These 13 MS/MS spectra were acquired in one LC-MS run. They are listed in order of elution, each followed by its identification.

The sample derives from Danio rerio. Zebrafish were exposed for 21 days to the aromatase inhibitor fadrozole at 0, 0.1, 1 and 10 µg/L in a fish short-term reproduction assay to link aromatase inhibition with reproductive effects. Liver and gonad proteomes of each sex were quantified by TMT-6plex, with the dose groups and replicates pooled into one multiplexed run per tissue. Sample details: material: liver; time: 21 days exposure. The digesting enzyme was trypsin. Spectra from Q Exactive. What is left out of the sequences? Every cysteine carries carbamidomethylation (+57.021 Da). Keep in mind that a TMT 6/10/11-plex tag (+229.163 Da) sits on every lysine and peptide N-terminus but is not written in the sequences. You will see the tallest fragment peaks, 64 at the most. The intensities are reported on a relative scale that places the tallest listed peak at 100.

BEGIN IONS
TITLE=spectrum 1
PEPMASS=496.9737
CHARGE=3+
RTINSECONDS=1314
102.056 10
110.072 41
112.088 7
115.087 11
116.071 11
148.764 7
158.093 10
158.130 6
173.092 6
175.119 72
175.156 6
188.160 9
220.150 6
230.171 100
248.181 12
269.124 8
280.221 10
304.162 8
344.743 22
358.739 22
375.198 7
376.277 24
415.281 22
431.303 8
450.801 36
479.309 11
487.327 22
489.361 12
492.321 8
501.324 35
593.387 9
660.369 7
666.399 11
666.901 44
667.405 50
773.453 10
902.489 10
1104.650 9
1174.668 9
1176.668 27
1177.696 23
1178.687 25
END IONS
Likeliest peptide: KELATIAER
Posterior probability: 99%
Mods: only the fixed ones; Molecular formula: C60[13C]8H119N15[15N]2O19; Protein: Fructose-bisphosphate aldolase B (aldob, Q8JH71)
Peak annotations:
230.171: whole tag
175.119: y1
450.801: b4²⁺
501.324: b5²⁺
358.739: b2²⁺
415.281: b3²⁺
158.093: y1-NH3
773.453: y7
102.056: immonium E
902.489: y8
593.387: b7²⁺
492.321: b5-H2O²⁺
304.162: y2
375.198: y3
112.088: immonium R-NH3
660.369: y6

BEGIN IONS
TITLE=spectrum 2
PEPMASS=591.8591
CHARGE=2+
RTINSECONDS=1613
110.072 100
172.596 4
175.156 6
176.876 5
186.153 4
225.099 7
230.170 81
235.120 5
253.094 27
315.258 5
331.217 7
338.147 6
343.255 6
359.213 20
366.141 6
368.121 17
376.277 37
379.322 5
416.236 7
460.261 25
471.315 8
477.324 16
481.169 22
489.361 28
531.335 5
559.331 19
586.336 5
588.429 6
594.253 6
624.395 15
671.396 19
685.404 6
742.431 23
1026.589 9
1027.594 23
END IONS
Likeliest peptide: ETVVRPPR
Posterior probability: 90%
Mods: only the fixed ones; Molecular formula: C49[13C]4H92N15[15N]O14; Protein: Elongation factor-like 1 (efl1, A0A0R4ITN4)
Peak annotations:
230.170: whole tag
460.261: b2
359.213: b1
559.331: b3
624.395: y5
331.217: a1
531.335: a3

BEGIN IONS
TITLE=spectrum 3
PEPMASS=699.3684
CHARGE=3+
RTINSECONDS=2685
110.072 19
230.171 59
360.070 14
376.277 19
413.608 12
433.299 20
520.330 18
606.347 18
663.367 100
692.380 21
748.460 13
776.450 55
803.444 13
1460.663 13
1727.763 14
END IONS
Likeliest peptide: TFQGILESNNAGDSGK
Posterior probability: 90%
Mods: only the fixed ones; Molecular formula: C84[13C]8H148N22[15N]2O31; Protein: Fatty acid synthase (fasn, A0AC58GYB1)
Peak annotations:
663.367: b4
230.171: whole tag
776.450: b5
692.380: y5
433.299: y2
376.277: y1
606.347: b3
520.330: y3
748.460: a5

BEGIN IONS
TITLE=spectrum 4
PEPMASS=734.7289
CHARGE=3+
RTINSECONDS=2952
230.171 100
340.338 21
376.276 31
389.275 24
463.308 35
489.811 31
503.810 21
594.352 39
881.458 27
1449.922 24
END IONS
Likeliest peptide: KAFSNWEDTAMSK
Posterior probability: 90%
Mods: only the fixed ones; Molecular formula: C90[13C]12H159N20[15N]3O28S; Protein: Microsomal glutathione S-transferase 1 (mgst1.2, B0R1E9)
Peak annotations:
230.171: whole tag
594.352: y3
463.308: y2
376.276: y1
881.458: y6
503.810: b5²⁺

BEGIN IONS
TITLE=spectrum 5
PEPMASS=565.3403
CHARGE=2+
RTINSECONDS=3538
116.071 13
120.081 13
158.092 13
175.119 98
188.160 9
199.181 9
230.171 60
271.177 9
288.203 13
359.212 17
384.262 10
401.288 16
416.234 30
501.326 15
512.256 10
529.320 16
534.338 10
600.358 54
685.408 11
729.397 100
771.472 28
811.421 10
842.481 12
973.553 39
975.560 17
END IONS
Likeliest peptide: EGIAELLR
Posterior probability: 99%
Mods: only the fixed ones; Molecular formula: C47[13C]4H89N12[15N]O15; Protein: Collagen alpha-1(VI) chain (col6a1, A0AB32U3A8)
Peak annotations:
729.397: b5
175.119: y1
230.171: whole tag
600.358: b4
416.234: b2
771.472: y7
359.212: b1
401.288: y3
529.320: b3
501.326: a3
158.092: y1-NH3
288.203: y2
842.481: b6
384.262: y3-NH3
271.177: y2-NH3

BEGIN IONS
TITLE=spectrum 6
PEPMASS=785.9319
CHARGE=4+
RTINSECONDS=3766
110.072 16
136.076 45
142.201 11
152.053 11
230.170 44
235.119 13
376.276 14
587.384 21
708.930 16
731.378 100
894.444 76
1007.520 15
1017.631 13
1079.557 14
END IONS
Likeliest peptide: ESGLDYIAAMPPHIAGDKPLTEK
Posterior probability: 90%
Mods: only the fixed ones; Molecular formula: C133[13C]12H233N30[15N]3O41S; Protein: Flavin reductase (NADPH) (blvrb, A0A8M1N0W6)
Peak annotations:
731.378: b5
894.444: b6
136.076: immonium Y
230.170: whole tag
587.384: y6²⁺
110.072: immonium H
708.930: y9²⁺
1007.520: b7
376.276: y1
235.119: int(PH)

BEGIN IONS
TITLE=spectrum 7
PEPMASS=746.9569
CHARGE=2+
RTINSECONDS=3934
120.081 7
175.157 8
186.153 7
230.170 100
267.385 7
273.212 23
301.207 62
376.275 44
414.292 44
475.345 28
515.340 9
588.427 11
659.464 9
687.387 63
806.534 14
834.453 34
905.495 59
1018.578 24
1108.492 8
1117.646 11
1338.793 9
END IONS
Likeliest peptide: AITGDFALVK
Posterior probability: 99%
Mods: only the fixed ones; Molecular formula: C64[13C]8H119N13[15N]2O18
Peak annotations:
230.170: whole tag
687.387: b5
301.207: b1
905.495: b7
376.275: y1
414.292: b2
834.453: b6
475.345: y2
1018.578: b8
273.212: a1
806.534: y5
1117.646: b9
588.427: y3
659.464: y4
515.340: b3
120.081: immonium F

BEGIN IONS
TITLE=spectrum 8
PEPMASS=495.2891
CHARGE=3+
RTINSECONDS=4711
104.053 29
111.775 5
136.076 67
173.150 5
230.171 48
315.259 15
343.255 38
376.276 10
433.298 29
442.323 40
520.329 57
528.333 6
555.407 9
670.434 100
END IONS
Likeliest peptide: LVLDYMSGK
Posterior probability: 99%
Mods: only the fixed ones; Molecular formula: C62[13C]8H116N12[15N]2O18S; Protein: Alcohol dehydrogenase 8b isoform X1 (adh8b, A0AC58H0Q9)
Peak annotations:
670.434: b4
136.076: immonium Y
520.329: y3
230.171: whole tag
442.323: b2
343.255: b1
104.053: immonium M
433.298: y2
315.259: a1
376.276: y1
555.407: b3

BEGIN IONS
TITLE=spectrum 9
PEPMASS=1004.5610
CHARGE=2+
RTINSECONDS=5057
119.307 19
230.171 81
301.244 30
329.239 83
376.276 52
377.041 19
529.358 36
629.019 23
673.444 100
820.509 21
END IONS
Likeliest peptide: VLSPSCLDSFPSLK
Posterior probability: 90%
Mods: only the fixed ones; Molecular formula: C85[13C]8H152N18[15N]2O26S
Peak annotations:
673.444: y4
329.239: b1
230.171: whole tag
376.276: y1
529.358: b3
301.244: a1
820.509: y5

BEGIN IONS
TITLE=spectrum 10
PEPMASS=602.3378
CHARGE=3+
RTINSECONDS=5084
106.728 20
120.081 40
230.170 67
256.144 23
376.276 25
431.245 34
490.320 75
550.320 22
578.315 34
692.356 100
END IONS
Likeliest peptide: GSGFNINLPWNK
Posterior probability: 90%
Mods: only the fixed ones; Molecular formula: C78[13C]8H131N19[15N]2O21; Protein: Polyamine deacetylase HDAC10 (hdac10, F1QCV2)
Peak annotations:
692.356: b5
490.320: y2
230.170: whole tag
120.081: immonium F
431.245: b3
578.315: b4
376.276: y1
550.320: a4

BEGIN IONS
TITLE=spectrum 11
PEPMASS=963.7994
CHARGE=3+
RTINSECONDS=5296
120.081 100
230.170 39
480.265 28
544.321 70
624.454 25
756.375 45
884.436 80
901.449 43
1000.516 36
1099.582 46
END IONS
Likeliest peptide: SYFEQFGNLTDCVVVQNDQLQR
Posterior probability: 90%
Mods: only the fixed ones; Molecular formula: C123[13C]4H194N33[15N]O41S; Protein: Heterogeneous nuclear ribonucleoprotein A0b isoform X1 (hnrnpa0b, A0AC58H5Q9)
Peak annotations:
120.081: immonium F
884.436: b5
544.321: y4
1099.582: y9
756.375: b4
901.449: y7
230.170: whole tag
1000.516: y8
480.265: b2

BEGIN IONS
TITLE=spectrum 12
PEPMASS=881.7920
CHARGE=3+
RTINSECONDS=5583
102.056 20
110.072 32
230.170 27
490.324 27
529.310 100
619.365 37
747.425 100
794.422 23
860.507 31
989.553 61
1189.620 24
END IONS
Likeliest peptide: LFEQLEAETGQAVGFHQPGSIR
Posterior probability: 90%
Mods: only the fixed ones; Molecular formula: C115[13C]4H184N31[15N]O36; Protein: Dimethylglycine dehydrogenase, mitochondrial (dmgdh, A0AC58IBU5)
Peak annotations:
529.310: y5
747.425: b4
989.553: b6
619.365: b3
110.072: immonium H
860.507: b5
490.324: b2
230.170: whole tag
1189.620: b8
794.422: y7
102.056: immonium E

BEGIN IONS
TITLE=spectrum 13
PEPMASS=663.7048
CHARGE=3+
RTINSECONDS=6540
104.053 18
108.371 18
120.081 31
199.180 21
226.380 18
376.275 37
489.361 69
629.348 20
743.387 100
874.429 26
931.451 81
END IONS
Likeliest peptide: AQEANMGLLDDLLK
Posterior probability: 90%
Mods: only the fixed ones; Molecular formula: C81[13C]8H151N19[15N]2O27S; Protein: Alpha-aminoadipic semialdehyde synthase, mitochondrial isoform X1 (aass, A0AC58IVD6)
Peak annotations:
743.387: b5
931.451: b7
489.361: y2
376.275: y1
874.429: b6
629.348: b4
104.053: immonium M